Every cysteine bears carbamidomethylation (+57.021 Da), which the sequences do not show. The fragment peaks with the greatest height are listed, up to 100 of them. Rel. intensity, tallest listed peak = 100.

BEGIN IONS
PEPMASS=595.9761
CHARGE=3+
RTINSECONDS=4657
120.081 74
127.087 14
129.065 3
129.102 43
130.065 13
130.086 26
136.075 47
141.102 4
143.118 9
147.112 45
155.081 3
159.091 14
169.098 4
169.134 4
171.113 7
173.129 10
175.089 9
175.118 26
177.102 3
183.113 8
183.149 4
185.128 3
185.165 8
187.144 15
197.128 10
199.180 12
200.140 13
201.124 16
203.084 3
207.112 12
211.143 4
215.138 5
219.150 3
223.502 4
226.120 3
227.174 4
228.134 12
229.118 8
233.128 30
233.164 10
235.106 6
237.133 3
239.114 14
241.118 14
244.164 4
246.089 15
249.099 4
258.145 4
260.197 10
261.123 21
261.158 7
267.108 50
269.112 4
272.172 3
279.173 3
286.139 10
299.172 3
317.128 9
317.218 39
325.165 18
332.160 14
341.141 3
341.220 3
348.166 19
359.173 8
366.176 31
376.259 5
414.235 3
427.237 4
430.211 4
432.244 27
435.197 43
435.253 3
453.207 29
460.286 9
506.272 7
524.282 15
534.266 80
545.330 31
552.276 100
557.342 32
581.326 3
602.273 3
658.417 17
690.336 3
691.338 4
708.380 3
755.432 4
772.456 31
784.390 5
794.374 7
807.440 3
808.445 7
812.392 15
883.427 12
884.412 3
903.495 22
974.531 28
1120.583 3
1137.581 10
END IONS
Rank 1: HEVSVPYAMNLLN[Deamidated]GIK (very strong)
Elemental formula: C80H128N20O24S; Calculated mass: 1784.9131 Da; Precursor mass error: -3.7 ppm; Intensity explained: 73%; Bond coverage: 14 of 15; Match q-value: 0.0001; Species: Mus musculus; Neutral mass: 1784.906 Da; Stretches of unproven order: H1-E2
Fragment ions:
552.276 b5
534.266 b5-H2O
267.108 b2
136.075 immonium Y
147.112 y1
129.102 y1-H2O
435.197 b4-H2O
317.218 y3
772.456 y7
366.176 b3
545.330 y5
233.128 internal PY-CO
453.207 b4
974.531 y9
432.244 y4
130.086 y1-NH3
903.495 y8
261.123 internal PY
348.166 b3-H2O
325.165 b6 2+
658.417 y6
201.124 internal EV-CO
524.282 a5
812.392 b7
246.089 internal MN
239.114 a2
332.160 internal PYA
200.140 internal NL-CO
207.112 internal YA-CO
228.134 internal NL
199.180 internal LL-CO
883.427 b8
260.197 y2
286.139 internal LN[Deamidated]G
197.128 internal VP
175.089 internal AM-CO
317.128 internal AMN
143.118 internal GI-CO
229.118 internal EV
359.173 internal MNL
171.113 internal GI
794.374 b7-H2O
235.106 internal YA
249.099 b2-H2O
430.211 internal AMNL
755.432 y7-NH3
227.174 internal LL
169.134 internal VP-CO
203.084 internal AM
341.220 internal NLL
414.235 y4-H2O

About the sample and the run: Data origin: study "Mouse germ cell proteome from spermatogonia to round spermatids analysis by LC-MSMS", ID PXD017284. The analysed material came from Mus musculus. Sample conditions: material: male germ cells; fraction: fraction 4. The digestion used trypsin. Measured on Q Exactive HF (HCD).